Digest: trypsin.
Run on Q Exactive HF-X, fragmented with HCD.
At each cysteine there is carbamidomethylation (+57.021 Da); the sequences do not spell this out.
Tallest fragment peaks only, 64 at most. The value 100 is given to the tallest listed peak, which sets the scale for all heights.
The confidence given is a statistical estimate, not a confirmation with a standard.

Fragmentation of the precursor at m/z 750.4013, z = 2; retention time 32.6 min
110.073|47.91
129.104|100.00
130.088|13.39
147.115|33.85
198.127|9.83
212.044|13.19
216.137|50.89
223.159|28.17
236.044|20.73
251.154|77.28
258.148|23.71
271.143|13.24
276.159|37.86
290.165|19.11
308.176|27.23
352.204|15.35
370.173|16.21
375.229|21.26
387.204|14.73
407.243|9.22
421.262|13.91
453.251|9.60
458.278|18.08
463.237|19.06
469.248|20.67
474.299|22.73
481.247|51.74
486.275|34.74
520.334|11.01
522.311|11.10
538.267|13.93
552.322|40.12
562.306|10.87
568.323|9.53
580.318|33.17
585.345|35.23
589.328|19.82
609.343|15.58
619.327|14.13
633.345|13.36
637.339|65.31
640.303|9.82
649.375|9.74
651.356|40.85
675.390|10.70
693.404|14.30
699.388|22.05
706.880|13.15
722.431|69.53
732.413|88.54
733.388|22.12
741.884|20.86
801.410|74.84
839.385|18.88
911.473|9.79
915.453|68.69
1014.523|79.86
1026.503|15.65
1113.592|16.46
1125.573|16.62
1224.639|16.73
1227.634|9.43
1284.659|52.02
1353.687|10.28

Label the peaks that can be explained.
147.115 is y1 +K | 276.159 is y2 +E | 375.229 is y3 +V | 474.299 is y4 +V | 589.328 is y5 +D | 801.410 is y7 +PD | 915.453 is y8 +N | 1014.523 is y9 +V | 1113.592 is y10 +V | 1227.634 is y11 +N | 1284.659 is y12 +G | 706.880 is y13^2 +K | 216.137 is b2 +SK | 387.204 is b4 +GN | 486.275 is b5 +V | 585.345 is b6 +V | 699.388 is b7 +N | 911.473 is b9 +PD | 1026.503 is b10 +D | 1125.573 is b11 +V | 1224.639 is b12 +V | 1353.687 is b13 +E | 129.104 is y1-H2O | 130.088 is y1-NH3 | 258.148 is y2-H2O | 198.127 is b2-H2O | 469.248 is b5-NH3 | 568.323 is b6-NH3 | 458.278 is a5 | 741.884 is precursor-NH3^2 | 271.143 is int. GNV

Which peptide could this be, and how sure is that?
1. SKGNVVNPDDVVEK	0.99

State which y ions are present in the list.
y1, y2, y3, y4, y5, y7, y8, y9, y10, y11, y12 and y13.